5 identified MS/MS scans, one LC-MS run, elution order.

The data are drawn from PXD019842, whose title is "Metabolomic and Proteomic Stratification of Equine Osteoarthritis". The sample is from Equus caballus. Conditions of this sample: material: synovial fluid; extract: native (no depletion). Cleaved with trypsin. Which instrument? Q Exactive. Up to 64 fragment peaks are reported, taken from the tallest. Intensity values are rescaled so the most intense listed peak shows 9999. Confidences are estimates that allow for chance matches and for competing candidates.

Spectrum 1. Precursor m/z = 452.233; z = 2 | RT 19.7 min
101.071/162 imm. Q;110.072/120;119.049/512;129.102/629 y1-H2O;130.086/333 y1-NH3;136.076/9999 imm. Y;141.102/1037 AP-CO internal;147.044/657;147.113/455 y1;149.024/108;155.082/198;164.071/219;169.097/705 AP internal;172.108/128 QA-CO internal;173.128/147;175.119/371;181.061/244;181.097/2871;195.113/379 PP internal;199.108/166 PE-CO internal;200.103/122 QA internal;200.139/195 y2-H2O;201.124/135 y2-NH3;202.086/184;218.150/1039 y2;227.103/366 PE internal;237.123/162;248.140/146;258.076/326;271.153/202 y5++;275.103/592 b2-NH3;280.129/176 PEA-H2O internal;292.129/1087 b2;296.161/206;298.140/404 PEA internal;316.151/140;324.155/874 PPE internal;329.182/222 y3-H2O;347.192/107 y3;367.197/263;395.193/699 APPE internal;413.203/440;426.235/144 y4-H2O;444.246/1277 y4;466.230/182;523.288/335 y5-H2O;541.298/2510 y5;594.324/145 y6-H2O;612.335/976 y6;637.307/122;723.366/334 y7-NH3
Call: YQAPPEAK (0.99)

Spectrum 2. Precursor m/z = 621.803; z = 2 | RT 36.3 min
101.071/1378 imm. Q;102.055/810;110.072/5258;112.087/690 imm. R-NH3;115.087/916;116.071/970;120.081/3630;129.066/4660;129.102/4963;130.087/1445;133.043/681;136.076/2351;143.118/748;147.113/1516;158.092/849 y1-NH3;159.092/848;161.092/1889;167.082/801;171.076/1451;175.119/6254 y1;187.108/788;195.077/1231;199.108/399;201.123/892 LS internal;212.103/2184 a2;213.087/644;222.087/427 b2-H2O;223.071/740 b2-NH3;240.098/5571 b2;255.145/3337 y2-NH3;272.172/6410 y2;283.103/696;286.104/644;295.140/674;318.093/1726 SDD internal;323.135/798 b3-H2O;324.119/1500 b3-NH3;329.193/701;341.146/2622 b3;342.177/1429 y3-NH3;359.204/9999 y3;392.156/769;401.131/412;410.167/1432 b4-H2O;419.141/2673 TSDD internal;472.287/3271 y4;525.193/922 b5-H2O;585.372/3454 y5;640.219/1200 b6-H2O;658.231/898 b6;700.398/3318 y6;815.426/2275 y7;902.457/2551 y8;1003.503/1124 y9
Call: (-17.03)-QQTSDDLLSPR (0.99)

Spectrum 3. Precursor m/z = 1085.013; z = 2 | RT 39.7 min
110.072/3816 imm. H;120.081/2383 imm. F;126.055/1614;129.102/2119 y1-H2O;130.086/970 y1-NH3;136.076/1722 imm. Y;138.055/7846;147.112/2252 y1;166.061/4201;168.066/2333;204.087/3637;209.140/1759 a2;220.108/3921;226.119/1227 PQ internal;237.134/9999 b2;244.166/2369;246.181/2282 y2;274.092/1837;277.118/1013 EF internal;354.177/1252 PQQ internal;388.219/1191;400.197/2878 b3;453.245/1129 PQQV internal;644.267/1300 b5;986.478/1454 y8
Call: VHYEDSPQQVFSTEFEVK (0.90)

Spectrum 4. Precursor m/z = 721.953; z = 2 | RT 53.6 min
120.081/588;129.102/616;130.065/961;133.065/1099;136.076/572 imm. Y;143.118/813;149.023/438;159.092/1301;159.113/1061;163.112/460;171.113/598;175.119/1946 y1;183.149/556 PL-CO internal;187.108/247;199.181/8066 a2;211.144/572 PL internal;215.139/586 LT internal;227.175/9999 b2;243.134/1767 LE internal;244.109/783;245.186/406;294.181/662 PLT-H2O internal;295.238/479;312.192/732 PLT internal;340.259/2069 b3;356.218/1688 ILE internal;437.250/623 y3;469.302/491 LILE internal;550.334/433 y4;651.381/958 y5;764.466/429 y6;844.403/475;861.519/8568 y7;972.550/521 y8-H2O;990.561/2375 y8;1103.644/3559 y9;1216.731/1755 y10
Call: LLILEPLTLYVR (0.99)

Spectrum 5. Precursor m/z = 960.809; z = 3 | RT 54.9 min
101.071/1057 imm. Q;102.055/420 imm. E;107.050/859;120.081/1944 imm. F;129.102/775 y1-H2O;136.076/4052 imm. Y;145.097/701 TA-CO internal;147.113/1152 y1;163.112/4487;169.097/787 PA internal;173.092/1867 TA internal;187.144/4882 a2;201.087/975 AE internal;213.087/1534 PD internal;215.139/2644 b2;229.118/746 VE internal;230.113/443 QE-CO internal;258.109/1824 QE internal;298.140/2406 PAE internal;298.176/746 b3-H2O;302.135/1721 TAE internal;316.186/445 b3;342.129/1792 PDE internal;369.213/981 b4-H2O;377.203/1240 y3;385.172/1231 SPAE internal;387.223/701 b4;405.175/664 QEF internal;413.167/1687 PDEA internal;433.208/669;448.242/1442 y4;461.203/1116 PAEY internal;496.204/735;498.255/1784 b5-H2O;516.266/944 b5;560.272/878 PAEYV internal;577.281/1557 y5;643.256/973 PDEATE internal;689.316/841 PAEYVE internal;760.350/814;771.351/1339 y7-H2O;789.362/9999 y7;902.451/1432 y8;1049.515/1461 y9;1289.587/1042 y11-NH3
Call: TITAELSPAEYVEAVQEFIPDEATEK (0.90)